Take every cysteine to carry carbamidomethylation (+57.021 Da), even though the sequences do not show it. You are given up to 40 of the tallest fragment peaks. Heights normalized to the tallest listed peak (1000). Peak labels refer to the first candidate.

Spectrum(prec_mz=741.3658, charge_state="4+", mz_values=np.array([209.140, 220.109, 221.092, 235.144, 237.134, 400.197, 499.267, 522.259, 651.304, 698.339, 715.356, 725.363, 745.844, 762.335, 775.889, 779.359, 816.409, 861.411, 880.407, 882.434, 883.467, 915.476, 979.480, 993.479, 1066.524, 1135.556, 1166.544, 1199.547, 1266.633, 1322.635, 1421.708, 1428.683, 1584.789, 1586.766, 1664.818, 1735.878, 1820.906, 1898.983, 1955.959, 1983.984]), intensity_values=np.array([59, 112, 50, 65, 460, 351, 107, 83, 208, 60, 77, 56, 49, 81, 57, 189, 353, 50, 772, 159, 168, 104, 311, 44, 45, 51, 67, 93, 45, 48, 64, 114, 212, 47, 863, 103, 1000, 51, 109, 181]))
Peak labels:
522.259	y4+
651.304	y5+
779.359	y6+
880.407	y7+
979.480	y8+
1199.547	y10+
237.134	b2+
400.197	b3+
499.267	b4+
883.467	b7+
725.363	b12++
775.889	b13++
1664.818	b15+
882.434	b16++
1820.906	b17+
1983.984	b18+
762.335	y6-NH3+
816.409	y7-CH4SO+
915.476	y8-CH4SO+
1135.556	y10-CH4SO+
209.140	a2+
221.092	internal-GY
Possible sequences: {"VHYVLDRPPEGWTGGVGYVTQEM(ox)VEK": "99%"}
Matched intensity: 81% | Bond coverage: 14 of 25 | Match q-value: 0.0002 | Source protein: NADH-cytochrome b5 reductase (SMACR_08879, A0A8S9A0G8) | Location: 237-262 | Species: Sordaria macrospora | Order not fixed by the main ion series: V1-H2, L5-R7, P8-W12, M23-K26

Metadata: The origin of the sample is Sordaria macrospora. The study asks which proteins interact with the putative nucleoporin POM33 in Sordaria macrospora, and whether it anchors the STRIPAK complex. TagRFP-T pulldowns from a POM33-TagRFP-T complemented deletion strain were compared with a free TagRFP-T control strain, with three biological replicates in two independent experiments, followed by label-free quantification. Sample details: material: mycelium; medium: biomalt maize medium (BMM), liquid; time: 3 days growth; extract: anti-TagRFP-T pulldown, in-gel tryptic digest. Proteins were proteolysed with trypsin. MS used: Q Exactive HF. The software merged each recognised isotope cluster into one peak at charge 1.